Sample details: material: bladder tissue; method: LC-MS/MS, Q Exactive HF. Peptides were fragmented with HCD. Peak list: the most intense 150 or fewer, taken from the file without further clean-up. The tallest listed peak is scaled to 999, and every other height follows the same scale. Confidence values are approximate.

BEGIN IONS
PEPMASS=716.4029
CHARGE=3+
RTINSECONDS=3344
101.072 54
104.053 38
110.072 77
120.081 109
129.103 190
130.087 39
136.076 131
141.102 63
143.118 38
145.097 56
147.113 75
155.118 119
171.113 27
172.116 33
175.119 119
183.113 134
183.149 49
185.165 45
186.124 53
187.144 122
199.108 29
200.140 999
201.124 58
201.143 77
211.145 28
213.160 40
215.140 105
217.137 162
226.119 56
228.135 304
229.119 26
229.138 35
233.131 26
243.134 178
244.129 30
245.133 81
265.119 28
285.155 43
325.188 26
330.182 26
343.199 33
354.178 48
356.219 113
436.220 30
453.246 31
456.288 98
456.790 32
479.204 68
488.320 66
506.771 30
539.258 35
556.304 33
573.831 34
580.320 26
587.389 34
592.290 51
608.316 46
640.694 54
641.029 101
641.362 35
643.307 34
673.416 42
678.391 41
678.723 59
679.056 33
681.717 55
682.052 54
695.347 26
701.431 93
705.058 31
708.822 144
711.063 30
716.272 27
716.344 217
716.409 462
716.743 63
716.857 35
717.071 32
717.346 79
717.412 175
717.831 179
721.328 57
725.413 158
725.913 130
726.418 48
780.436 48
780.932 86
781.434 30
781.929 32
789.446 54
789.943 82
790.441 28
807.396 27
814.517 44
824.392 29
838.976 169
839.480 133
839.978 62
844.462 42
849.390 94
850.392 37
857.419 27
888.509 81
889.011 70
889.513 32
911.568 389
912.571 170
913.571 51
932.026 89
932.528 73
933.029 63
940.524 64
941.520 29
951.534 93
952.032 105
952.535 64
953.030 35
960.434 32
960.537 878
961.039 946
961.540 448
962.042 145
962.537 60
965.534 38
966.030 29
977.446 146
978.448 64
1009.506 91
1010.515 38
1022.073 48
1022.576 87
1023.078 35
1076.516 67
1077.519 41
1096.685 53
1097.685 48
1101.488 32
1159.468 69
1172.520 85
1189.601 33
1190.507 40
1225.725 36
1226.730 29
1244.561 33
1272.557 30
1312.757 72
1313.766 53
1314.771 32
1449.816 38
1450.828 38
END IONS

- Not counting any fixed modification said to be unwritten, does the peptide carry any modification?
  No, there is none to report.

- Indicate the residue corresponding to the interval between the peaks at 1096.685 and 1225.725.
  The step is 129.040; glutamate (E) has residue mass 129.043 and matches it.

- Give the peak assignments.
  * 175.119 = y1 +R
* 488.320 = y4 +TVI
* 587.389 = y5 +V
* 701.431 = y6 +N
* 814.517 = y7 +L
* 911.568 = y8 +P
* 456.288 = y8²⁺
* 1096.685 = y10 +GK
* 1225.725 = y11 +E
* 1312.757 = y12 +S
* 1449.816 = y13 +H
* 725.413 = y13²⁺
* 789.446 = y14²⁺ +Q
* 838.976 = y15²⁺ +V
* 888.509 = y16²⁺ +V
* 932.026 = y17²⁺ +S
* 960.537 = y18²⁺ +G
* 640.694 = y18³⁺
* 678.391 = y19³⁺ +I
* 228.135 = b2 +NI
* 285.155 = b3 +G
* 780.436 = y14-H2O²⁺
* 780.932 = y14-NH3²⁺
* 951.534 = y18-H2O²⁺
* 354.178 = b4-H2O
* 453.246 = b5-H2O
* 200.140 = a2
* 143.118 = internal-IG-CO
* 171.113 = internal-IG
* 183.113 = internal-VT-H2O
* 183.149 = internal-PL-CO
* 185.165 = internal-VI-CO
* 186.124 = internal-GK
* 201.124 = internal-VT
* 211.145 = internal-PL
* 213.160 = internal-VI
* 226.119 = internal-GSV-H2O
* 244.129 = internal-GSV
* 325.188 = internal-PLN
* 343.199 = internal-GSVV
* 101.072 = Q immonium
* 110.072 = H immonium
* 201.143 = a2+i
* 229.138 = b2+i
* 456.790 = y8²⁺+i
* 641.029 = y18³⁺+i
* 641.362 = y18³⁺+2i
* 678.723 = y19³⁺+i
* 679.056 = y19³⁺+2i
* 725.913 = y13²⁺+i
* 726.418 = y13²⁺+2i
* 781.434 = y14-NH3²⁺+i
* 781.929 = y14-NH3²⁺+2i
* 789.943 = y14²⁺+i
* 790.441 = y14²⁺+2i
* 839.480 = y15²⁺+i
* 839.978 = y15²⁺+2i
* 889.011 = y16²⁺+i
* 889.513 = y16²⁺+2i
* 912.571 = y8+i
* 913.571 = y8+2i
* 932.528 = y17²⁺+i
* 933.029 = y17²⁺+2i
* 952.032 = y18-H2O²⁺+i
* 952.535 = y18-H2O²⁺+2i
* 953.030 = y18-H2O²⁺+3i
* 961.039 = y18²⁺+i
* 961.540 = y18²⁺+2i
* 962.042 = y18²⁺+3i
* 1097.685 = y10+i
* 1226.730 = y11+i
* 1313.766 = y12+i
* 1314.771 = y12+2i
* 1450.828 = y13+i

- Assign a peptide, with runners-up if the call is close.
  NIGSVVQHSEGKPLNVTVIR, high, 99%